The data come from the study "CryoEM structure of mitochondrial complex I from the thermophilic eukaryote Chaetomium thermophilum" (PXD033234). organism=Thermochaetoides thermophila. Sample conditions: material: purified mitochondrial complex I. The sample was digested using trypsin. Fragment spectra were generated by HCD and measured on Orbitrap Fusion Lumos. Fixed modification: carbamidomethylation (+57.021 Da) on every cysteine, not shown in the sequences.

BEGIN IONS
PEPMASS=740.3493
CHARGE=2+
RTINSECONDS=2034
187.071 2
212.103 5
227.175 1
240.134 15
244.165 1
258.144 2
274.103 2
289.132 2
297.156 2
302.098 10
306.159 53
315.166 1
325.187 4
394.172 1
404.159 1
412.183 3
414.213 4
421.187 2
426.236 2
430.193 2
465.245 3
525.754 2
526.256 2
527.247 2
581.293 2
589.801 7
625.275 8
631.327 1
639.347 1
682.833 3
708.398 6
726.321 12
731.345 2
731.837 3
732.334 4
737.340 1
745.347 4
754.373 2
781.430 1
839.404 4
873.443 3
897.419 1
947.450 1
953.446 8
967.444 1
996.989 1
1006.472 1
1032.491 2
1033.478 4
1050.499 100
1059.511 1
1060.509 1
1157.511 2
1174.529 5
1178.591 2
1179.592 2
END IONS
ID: LDSNSLFAPNMDR [25%] or LDSNSLFAPNDMR [15%]
Peaks accounted for (first sequence): int(NSL-H2O) = 297.156; int(NSL) = 315.166; y3-NH3 = 404.159; b4-H2O = 412.183; y3 = 421.187; b4 = 430.193; y9^2 = 525.754; y9^2+i = 526.256; precursor-H2O^2 = 731.345; precursor-NH3^2 = 731.837; precursor-NH3^2+i = 732.334; y9-H2O = 1032.491; y9-NH3 = 1033.478; y9 = 1050.499; b10 = 1059.511; b10+i = 1060.509